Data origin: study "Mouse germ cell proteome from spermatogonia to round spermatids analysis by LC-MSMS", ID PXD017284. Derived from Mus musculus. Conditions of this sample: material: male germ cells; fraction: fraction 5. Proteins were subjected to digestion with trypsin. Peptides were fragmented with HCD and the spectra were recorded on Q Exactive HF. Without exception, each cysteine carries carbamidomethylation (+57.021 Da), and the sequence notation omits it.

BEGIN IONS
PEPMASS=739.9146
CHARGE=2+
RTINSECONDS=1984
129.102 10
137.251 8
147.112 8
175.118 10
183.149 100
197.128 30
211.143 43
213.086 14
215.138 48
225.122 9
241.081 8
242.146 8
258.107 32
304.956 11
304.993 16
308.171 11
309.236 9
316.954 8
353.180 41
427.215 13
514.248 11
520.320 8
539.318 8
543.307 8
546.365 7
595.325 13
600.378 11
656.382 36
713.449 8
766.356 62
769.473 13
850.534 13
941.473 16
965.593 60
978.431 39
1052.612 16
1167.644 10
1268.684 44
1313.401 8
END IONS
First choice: PITDSPVIGAQRPK (very high)
Formula: C65H111N19O20
Monoisotopic mass: 1477.8253 Da
Bond coverage: 7 of 13
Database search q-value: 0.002
From protein: Methionine adenosyltransferase 2 subunit beta (Mat2b, Q99LB6)
Protein positions: 278-291
Protein's organism: Mus musculus
Observed mass: 1477.815 Da
Order not fixed by the main ion series: P1-I2, P6-V7, G9-P13
Assignments: 129.102 y_1-H2O, 147.112 y_1, 183.149 a_2, 197.128 internal PV, 211.143 b_2, 215.138 internal IT, 242.146 internal IGA, 427.215 b_4, 514.248 b_5, 656.382 y_6, 769.473 y_7, 965.593 y_9, 1052.612 y_10, 1167.644 y_11, 1268.684 y_12